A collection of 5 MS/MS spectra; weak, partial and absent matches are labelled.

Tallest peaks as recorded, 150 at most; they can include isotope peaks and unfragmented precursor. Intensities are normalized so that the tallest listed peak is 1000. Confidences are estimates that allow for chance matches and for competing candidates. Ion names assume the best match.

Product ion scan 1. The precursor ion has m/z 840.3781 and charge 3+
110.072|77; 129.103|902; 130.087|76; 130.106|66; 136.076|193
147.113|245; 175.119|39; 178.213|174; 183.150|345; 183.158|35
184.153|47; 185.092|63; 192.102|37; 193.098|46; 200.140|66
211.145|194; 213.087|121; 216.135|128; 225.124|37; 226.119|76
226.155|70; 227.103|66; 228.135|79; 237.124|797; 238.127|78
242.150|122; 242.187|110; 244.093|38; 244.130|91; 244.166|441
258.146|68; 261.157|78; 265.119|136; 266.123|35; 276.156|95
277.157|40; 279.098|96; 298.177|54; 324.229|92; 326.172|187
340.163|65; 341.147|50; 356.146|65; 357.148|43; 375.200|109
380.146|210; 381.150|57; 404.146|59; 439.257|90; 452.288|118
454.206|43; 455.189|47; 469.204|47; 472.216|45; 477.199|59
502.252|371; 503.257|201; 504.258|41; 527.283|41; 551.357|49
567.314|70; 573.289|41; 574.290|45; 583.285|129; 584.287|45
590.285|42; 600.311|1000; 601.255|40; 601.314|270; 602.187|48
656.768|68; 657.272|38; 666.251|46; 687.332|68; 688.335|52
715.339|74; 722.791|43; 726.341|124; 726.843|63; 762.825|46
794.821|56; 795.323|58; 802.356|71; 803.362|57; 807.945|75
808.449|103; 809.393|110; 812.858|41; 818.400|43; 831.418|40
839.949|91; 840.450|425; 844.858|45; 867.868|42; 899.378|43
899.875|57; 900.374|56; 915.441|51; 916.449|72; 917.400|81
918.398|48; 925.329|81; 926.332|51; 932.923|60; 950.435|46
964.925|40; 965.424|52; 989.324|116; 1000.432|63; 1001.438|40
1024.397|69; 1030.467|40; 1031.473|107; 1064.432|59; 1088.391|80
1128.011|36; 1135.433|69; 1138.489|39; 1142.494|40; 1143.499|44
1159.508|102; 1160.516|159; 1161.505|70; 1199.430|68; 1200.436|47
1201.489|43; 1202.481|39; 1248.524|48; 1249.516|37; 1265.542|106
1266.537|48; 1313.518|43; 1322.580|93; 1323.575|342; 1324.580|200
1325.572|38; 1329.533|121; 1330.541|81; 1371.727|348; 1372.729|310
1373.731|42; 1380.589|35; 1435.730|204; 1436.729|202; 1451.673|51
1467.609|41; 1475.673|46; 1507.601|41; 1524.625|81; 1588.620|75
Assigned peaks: none
First choice: unknown
Observed mass: 2518.112 Da

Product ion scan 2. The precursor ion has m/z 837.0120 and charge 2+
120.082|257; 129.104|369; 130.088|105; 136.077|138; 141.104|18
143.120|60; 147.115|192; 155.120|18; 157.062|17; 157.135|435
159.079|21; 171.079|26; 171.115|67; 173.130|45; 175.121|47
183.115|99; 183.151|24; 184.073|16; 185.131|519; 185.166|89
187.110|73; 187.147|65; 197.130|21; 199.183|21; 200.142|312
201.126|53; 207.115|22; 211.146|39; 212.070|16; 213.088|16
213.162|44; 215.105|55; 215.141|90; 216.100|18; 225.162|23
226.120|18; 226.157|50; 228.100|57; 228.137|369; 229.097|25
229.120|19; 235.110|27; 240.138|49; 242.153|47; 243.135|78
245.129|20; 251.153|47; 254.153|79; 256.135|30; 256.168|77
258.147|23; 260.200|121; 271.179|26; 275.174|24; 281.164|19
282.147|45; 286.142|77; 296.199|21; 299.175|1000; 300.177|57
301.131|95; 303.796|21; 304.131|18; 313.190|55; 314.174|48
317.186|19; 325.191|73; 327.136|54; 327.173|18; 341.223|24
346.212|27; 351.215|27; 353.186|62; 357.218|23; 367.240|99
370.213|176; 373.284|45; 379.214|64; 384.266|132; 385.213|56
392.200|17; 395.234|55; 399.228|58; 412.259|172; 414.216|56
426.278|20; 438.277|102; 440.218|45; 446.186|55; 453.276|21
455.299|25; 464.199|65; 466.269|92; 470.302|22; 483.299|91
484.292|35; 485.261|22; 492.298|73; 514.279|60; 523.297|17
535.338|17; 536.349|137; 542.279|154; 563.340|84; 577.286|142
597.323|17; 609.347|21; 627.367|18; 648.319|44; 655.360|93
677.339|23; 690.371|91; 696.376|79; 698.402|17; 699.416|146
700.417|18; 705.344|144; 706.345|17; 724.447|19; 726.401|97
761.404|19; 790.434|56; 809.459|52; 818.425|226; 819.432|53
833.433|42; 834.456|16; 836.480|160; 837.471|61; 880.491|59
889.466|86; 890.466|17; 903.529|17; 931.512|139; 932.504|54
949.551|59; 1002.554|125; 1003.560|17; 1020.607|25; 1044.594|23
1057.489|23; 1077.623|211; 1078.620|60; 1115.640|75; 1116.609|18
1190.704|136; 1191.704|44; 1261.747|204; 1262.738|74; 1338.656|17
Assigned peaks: 147.115 y_1, 260.200 y_2, 373.284 y_3, 1261.747 y_10, 171.115 b_1, 299.175 b_2, 412.259 b_3, 655.360 b_5, 931.512 b_7, 129.104 y_1-H2O, 130.088 y_1-NH3, 281.164 b_2-H2O, 282.147 b_2-NH3, 395.234 b_3-NH3, 698.402 b_11-H2O++, 143.120 a_1, 271.179 a_2, 384.266 a_3, 136.077 Y immonium, 300.177 b_2 isotope, 932.504 b_7 isotope, 1262.738 y_10 isotope
First choice: (+42.01)-KQINQ(+0.98)LYKQLLIK
Posterior probability: 0.50
Could also be: (+42.01)-KQIN(+0.98)QLYKQLLIK (prob. 0.40); K(+42.01)QIN(+0.98)QLYKQLLIK (prob. 0.05)
These differ only in where the modification sits.
Observed mass: 1672.009 Da

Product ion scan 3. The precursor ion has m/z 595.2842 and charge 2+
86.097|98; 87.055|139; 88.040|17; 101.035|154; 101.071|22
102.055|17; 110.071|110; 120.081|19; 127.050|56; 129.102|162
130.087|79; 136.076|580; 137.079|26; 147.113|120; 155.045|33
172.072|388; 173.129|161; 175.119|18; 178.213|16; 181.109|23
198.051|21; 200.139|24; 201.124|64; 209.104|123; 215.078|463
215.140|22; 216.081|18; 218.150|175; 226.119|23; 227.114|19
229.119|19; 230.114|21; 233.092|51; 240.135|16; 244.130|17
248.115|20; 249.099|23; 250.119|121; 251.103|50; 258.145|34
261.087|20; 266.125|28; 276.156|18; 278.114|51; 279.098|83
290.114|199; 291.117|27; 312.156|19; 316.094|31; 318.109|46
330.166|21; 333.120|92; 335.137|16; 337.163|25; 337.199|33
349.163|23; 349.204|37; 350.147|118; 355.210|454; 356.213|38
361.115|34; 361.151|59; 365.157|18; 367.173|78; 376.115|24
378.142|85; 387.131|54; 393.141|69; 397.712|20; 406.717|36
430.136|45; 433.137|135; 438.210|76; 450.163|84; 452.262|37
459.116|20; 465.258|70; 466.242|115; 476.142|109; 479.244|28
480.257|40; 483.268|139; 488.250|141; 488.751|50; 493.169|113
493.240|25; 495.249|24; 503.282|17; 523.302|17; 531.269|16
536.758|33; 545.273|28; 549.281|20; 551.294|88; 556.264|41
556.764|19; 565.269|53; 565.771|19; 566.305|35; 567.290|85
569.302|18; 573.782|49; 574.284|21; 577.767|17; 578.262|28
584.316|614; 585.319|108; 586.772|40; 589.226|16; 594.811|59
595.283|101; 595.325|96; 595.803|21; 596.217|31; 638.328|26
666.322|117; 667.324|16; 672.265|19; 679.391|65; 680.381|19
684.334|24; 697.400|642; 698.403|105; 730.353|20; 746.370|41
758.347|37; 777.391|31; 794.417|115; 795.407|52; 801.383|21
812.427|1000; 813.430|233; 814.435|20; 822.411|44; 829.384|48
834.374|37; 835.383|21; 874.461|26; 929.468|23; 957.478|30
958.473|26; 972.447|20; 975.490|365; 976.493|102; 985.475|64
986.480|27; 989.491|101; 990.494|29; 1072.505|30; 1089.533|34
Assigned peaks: 147.113 y_1, 218.150 y_2, 355.210 y_3, 483.268 y_4, 584.316 y_5, 697.400 y_6, 349.204 y_6++, 812.427 y_7, 406.717 y_7++, 975.490 y_8, 488.250 y_8++, 1089.533 y_9, 545.273 y_9++, 129.102 y_1-H2O, 130.087 y_1-NH3, 200.139 y_2-H2O, 201.124 y_2-NH3, 337.199 y_3-H2O, 465.258 y_4-H2O, 466.242 y_4-NH3, 566.305 y_5-H2O, 567.290 y_5-NH3, 679.391 y_6-H2O, 794.417 y_7-H2O, 795.407 y_7-NH3, 397.712 y_7-H2O++, 957.478 y_8-H2O, 479.244 y_8-H2O++, 1072.505 y_9-NH3, 536.758 y_9-NH3++, 181.109 int. HA-CO, 209.104 int. HA, 215.140 int. LT, 229.119 int. DL, 230.114 int. TQ, 250.119 int. NY-CO, 251.103 int. YD-CO, 266.125 int. QH, 278.114 int. NY, 279.098 int. YD, 312.156 int. DLT-H2O, 330.166 int. DLT, 337.163 int. QHA, 349.163 int. TQH-H2O, 367.173 int. TQH, 393.141 int. NYD, 438.210 int. TQHA, 480.257 int. LTQH, 86.097 L/I immonium, 87.055 N immonium, 88.040 D immonium, 101.071 Q immonium, 110.071 H immonium, 136.076 Y immonium, 137.079 Y immonium isotope, 356.213 y_3 isotope, 488.751 y_8++ isotope, 585.319 y_5 isotope, 698.403 y_6 isotope, 813.430 y_7 isotope, 814.435 y_7 2nd isotope, 958.473 y_8-H2O isotope, 976.493 y_8 isotope
First choice: (+42.01)-GNYDLTQHAK as its M+1 isotope
Posterior probability: 0.80
Could also be: (+42.01)-GN(+0.98)YDLTQHAK (prob. 0.10)
Either deamidation, or the instrument picked a heavier isotope.
Observed mass: 1188.554 Da (M+1 peak)

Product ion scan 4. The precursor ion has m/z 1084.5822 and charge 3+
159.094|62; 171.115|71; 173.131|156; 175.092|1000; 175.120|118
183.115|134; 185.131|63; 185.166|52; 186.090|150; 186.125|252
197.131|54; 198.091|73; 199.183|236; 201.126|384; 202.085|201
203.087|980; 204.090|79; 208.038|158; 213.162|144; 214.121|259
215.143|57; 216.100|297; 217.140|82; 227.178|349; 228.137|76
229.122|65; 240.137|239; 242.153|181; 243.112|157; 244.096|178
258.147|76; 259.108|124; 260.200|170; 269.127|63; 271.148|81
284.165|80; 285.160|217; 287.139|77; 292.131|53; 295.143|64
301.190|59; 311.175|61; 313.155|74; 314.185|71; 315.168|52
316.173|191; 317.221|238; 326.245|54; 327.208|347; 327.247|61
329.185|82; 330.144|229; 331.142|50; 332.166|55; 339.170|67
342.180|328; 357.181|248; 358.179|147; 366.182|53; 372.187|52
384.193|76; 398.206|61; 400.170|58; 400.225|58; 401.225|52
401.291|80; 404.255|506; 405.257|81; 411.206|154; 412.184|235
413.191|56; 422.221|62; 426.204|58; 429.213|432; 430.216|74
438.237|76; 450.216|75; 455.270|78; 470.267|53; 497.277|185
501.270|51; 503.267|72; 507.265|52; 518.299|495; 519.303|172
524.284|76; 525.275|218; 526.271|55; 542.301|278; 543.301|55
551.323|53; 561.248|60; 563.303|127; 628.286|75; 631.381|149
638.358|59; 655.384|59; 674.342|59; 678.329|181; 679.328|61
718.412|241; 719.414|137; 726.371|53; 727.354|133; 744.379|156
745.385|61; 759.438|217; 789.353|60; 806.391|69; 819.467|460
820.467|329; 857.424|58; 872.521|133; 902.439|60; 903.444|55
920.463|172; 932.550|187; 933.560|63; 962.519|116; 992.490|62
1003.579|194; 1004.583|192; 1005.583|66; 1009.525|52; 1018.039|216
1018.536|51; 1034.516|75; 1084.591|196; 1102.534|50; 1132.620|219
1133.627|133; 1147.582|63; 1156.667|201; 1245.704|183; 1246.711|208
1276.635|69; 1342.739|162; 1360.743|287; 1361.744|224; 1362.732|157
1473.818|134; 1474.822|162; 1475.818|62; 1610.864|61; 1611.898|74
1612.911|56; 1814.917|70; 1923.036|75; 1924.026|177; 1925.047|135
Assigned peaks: 260.200 y_2, 317.221 y_3, 404.255 y_4, 518.299 y_5, 631.381 y_6, 718.412 y_7, 819.467 y_8, 932.550 y_9, 1003.579 y_10, 1132.620 y_11, 1245.704 y_12, 1360.743 y_13, 1473.818 y_14, 1610.864 y_15, 1924.026 y_18, 962.519 y_18++, 203.087 b_2, 316.173 b_3, 744.379 b_8, 501.270 y_5-NH3, 1342.739 y_13-H2O, 1018.039 y_19-NH3++, 628.286 b_7-NH3, 726.371 b_8-H2O, 727.354 b_8-NH3, 175.092 a_2, 198.091 int. SGA-H2O, 216.100 int. SGA, 240.137 int. LSG-H2O, 243.112 int. GAN, 258.147 int. LSG, 259.108 int. NSG, 285.160 int. ANV, 315.168 int. SLN, 326.245 int. VLI, 327.208 int. NVL, 329.185 int. LSGA, 330.144 int. SGAN, 332.166 int. MLS, 342.180 int. GANV, 357.181 int. LDQ, 366.182 int. N(+0.98)HL, 372.187 int. LNSG, 470.267 int. ILDQ, 204.090 b_2 isotope, 331.142 int. SGAN isotope, 405.257 y_4 isotope, 519.303 y_5 isotope, 719.414 y_7 isotope, 745.385 b_8 isotope, 820.467 y_8 isotope, 933.560 y_9 isotope, 1004.583 y_10 isotope, 1005.583 y_10 2nd isotope, 1018.536 y_19-NH3++ isotope, 1133.627 y_11 isotope, 1246.711 y_12 isotope, 1361.744 y_13 isotope, 1362.732 y_13 2nd isotope, 1474.822 y_14 isotope, 1475.818 y_14 2nd isotope, 1925.047 y_18 isotope
First choice: AMLSGANVLILDQPTN(+0.98)HLDLEAITSLNSGLK as its M+2 isotope
Posterior probability: 0.75
Could also be: AMLSGANVLILDQPTNHLDLEAITSLNSGLK as its M+3 isotope (prob. 0.10); AMLSGANVLILDQ(+0.98)PTN(+0.98)HLDLEAITSLNSGLK as its M+1 isotope (prob. 0.05)
Either deamidation, or the instrument picked a heavier isotope.
Observed mass: 3250.725 Da (M+2 peak)

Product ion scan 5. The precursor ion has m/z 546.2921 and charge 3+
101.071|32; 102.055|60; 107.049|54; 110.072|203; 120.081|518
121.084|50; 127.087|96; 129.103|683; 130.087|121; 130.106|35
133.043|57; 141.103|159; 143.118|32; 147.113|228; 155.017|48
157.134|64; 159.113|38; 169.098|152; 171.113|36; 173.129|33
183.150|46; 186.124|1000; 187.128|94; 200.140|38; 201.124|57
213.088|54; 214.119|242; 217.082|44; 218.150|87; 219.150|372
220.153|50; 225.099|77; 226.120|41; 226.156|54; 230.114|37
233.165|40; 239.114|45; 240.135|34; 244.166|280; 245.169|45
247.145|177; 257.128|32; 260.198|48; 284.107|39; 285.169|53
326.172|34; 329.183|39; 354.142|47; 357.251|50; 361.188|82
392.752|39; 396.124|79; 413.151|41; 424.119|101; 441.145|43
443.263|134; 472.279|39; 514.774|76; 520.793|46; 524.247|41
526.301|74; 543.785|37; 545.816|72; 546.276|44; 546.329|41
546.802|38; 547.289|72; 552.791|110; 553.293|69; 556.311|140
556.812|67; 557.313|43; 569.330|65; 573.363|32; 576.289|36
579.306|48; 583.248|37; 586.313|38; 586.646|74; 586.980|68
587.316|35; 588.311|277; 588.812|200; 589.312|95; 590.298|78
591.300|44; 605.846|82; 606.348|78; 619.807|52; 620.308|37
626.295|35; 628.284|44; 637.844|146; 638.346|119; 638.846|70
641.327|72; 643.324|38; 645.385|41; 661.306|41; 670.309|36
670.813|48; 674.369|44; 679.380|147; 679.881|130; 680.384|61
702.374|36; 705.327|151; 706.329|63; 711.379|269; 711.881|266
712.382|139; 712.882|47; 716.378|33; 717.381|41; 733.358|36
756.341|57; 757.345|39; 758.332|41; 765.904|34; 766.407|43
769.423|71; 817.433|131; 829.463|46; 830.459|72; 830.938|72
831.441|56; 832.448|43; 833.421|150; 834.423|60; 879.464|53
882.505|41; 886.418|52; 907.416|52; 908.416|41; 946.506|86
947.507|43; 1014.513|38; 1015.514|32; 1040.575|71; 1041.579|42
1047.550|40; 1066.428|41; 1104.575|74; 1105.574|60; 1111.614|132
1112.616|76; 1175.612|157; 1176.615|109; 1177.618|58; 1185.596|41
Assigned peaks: 147.113 y_1, 218.150 y_2, 443.263 y_4, 590.298 y_5, 705.327 y_6, 833.421 y_7, 946.506 y_8, 1047.550 y_9, 1104.575 y_10, 552.791 y_10++, 1175.612 y_11, 637.844 y_12++, 711.379 y_13++, 214.119 b_2, 361.188 b_3, 588.311 b_6, 129.103 y_1-H2O, 130.087 y_1-NH3, 200.140 y_2-H2O, 201.124 y_2-NH3, 329.183 y_3-NH3, 526.301 y_5-CH4SO, 641.327 y_6-CH4SO, 769.423 y_7-CH4SO, 882.505 y_8-CH4SO, 1040.575 y_10-CH4SO, 520.793 y_10-CH4SO++, 543.785 y_10-H2O++, 1111.614 y_11-CH4SO, 579.306 y_11-H2O++, 605.846 y_12-CH4SO++, 679.380 y_13-CH4SO++, 702.374 y_13-H2O++, 514.774 b_10-NH3++, 186.124 a_2, 143.118 int. VA-CO, 171.113 int. VA, 219.150 int. VF-CO, 226.120 int. PQ, 230.114 int. AGT, 247.145 int. VF, 101.071 Q immonium, 120.081 F immonium, 121.084 F immonium isotope, 130.106 y_1-H2O isotope, 187.128 a_2 isotope, 220.153 int. VF-CO isotope, 553.293 y_10++ isotope, 589.312 b_6 isotope, 591.300 y_5 isotope, 606.348 y_12-CH4SO++ isotope, 638.346 y_12++ isotope, 638.846 y_12++ 2nd isotope, 679.881 y_13-CH4SO++ isotope, 680.384 y_13-CH4SO++ 2nd isotope, 706.329 y_6 isotope, 711.881 y_13++ isotope, 712.382 y_13++ 2nd isotope, 712.882 y_13++ 3rd isotope, 834.423 y_7 isotope, 947.507 y_8 isotope, 1041.579 y_10-CH4SO isotope, 1105.574 y_10 isotope, 1112.616 y_11-CH4SO isotope, 1176.615 y_11 isotope, 1177.618 y_11 2nd isotope
First choice: NVFVAGTLKDM(+15.99)PQAK as its M+2 isotope
Posterior probability: 0.99
Could also be: none
PTMs: oxidation on M11 | Molecular formula: C72H119N19O22S | Observed mass: 1635.854 Da (M+2 peak)

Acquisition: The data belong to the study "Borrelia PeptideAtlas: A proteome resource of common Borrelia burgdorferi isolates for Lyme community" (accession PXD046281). Sample source (organism): Borreliella burgdorferi. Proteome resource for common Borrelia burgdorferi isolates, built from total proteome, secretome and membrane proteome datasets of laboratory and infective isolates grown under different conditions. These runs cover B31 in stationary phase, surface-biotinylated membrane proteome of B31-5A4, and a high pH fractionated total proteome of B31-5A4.